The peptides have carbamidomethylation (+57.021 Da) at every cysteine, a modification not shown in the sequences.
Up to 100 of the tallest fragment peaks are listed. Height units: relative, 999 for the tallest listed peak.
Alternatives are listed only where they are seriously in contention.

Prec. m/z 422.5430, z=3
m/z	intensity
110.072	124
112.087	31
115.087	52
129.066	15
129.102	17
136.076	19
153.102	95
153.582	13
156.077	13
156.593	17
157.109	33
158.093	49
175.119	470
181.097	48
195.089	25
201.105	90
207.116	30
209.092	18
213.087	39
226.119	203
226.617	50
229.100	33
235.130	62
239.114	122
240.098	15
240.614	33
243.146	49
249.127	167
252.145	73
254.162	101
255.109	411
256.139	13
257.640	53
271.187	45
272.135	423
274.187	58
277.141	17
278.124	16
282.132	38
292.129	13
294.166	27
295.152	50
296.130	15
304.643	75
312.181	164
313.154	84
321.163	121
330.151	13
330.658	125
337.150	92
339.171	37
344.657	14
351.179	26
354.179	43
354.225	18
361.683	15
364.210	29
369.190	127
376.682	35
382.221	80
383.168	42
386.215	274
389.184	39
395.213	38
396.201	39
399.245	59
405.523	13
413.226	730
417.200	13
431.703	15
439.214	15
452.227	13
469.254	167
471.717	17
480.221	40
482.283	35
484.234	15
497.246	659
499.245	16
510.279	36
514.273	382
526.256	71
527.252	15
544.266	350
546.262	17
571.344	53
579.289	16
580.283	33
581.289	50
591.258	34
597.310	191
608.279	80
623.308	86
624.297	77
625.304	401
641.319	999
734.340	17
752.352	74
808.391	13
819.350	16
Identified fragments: 175.12 -> y1; 312.18 -> y2; 156.59 -> y2++; 413.23 -> y3; 207.12 -> y3++; 544.27 -> y4; 641.32 -> y5; 321.16 -> y5++; 272.14 -> b2; 369.19 -> b3; 497.25 -> b4; 249.13 -> b4++; 625.30 -> b5; 313.15 -> b5++; 361.68 -> b6++; 157.11 -> y1-H2O; 158.09 -> y1-NH3; 294.17 -> y2-H2O; 295.15 -> y2-NH3; 395.21 -> y3-H2O; 396.20 -> y3-NH3; 526.26 -> y4-H2O; 623.31 -> y5-H2O; 624.30 -> y5-NH3; 752.35 -> y6-NH3; 376.68 -> y6-NH3++; 255.11 -> b2-NH3; 351.18 -> b3-H2O; 480.22 -> b4-NH3; 240.61 -> b4-NH3++; 608.28 -> b5-NH3; 304.64 -> b5-NH3++; 469.25 -> a4; 597.31 -> a5; 201.11 -> PM-CO internal; 226.12 -> PQ internal; 229.10 -> PM internal; 239.11 -> TH internal; 254.16 -> RP internal; 330.15 -> PMT internal; 354.18 -> PQQ internal; 382.22 -> RPQ internal; 510.28 -> RPQQ internal; 110.07 -> immonium H; 112.09 -> immonium R-NH3
Sequences that fit:
1) DRPQQPMTHR | 0.99
Mass error: -1.8 ppm
Bond coverage: 8 of 9
Species: Homo sapiens
Measured neutral mass: 1264.607 Da

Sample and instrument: The biological source of the sample is Homo sapiens. Fragmentation was carried out by HCD.